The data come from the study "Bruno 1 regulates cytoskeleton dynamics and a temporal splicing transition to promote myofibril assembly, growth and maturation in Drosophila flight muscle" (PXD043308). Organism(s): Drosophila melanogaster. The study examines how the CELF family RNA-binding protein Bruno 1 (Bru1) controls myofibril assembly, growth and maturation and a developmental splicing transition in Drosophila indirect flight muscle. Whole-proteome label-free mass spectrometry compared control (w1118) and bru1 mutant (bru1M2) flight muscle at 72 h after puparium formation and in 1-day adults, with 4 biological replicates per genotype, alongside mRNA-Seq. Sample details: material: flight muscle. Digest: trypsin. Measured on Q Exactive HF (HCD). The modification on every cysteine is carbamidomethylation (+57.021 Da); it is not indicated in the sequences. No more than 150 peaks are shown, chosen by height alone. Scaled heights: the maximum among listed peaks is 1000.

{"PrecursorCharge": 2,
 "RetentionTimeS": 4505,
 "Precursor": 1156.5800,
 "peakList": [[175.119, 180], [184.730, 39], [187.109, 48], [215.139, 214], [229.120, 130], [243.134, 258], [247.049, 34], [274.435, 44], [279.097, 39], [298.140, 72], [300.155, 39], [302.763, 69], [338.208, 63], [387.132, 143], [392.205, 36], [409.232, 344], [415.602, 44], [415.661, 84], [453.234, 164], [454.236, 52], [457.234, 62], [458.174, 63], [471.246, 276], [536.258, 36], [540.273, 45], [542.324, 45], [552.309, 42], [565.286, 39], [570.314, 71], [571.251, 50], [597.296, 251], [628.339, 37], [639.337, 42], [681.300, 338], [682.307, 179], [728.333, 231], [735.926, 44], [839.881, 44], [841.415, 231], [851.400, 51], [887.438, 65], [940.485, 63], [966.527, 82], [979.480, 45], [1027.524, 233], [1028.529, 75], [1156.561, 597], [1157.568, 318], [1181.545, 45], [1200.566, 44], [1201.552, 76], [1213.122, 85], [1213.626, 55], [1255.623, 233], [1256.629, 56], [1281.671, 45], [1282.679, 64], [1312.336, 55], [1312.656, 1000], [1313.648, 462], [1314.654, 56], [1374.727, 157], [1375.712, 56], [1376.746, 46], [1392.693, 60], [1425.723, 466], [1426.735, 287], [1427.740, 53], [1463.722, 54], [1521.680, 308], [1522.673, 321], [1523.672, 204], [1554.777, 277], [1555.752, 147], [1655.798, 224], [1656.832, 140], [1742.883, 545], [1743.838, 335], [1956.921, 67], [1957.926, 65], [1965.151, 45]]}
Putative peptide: EIIDVSTELGVESVIMGMPHR
Confidence: very strong
Elemental formula: C99H166N26O33S2 | Theoretical neutral mass: 2311.1552 Da | Precursor error: -4.2 ppm | Backbone bonds with an ion: 17 of 20 | Source protein: 2-oxoglutarate dehydrogenase, mitochondrial (Ogdh1, A8JNU6) | Protein's organism: Drosophila melanogaster | Precursor neutral mass: 2311.145 Da | Residues the ladder does not order: E1-I2, V11-E12, P19-H20
Fragment annotation: 175.12 is y1, 409.23 is y3, 540.27 is y4, 597.30 is y5, 728.33 is y6, 841.42 is y7, 940.49 is y8, 1027.52 is y9, 1255.62 is y11, 1312.66 is y12, 1425.72 is y13, 1554.78 is y14, 1655.80 is y15, 1742.88 is y16, 1956.92 is y18, 243.13 is b2, 471.25 is b4, 570.31 is b5, 887.44 is b8, 392.21 is y3-NH3, 338.21 is b3-H2O, 453.23 is b4-H2O, 552.31 is b5-H2O, 639.34 is b6-H2O, 215.14 is a2, 187.11 is internal VS, 229.12 is internal ID, 300.16 is internal ELG, 454.24 is b4-H2O iso1, 1028.53 is y9 iso1, 1256.63 is y11 iso1, 1426.74 is y13 iso1, 1427.74 is y13 iso2, 1957.93 is y18 iso1